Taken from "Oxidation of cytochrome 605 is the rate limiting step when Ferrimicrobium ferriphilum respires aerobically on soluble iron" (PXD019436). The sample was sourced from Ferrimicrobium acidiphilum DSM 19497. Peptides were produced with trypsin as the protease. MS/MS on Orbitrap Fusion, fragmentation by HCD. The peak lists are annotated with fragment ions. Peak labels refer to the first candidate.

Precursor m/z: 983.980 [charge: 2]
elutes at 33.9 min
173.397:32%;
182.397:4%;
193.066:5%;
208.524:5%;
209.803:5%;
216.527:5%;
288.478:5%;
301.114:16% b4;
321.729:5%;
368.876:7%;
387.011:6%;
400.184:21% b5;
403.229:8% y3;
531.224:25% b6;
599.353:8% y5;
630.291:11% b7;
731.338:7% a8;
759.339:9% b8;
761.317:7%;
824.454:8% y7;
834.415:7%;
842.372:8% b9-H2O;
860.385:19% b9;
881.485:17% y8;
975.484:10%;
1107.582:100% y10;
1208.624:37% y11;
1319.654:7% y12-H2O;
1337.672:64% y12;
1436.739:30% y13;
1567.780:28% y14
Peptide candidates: {"DGGAVMVETPEGPQPVEVR": "99%"}
Mods: none
Molecular formula: C83H135N23O30S
Cleavages seen: 10 of 18
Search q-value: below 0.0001
Organism: Ferrimicrobium acidiphilum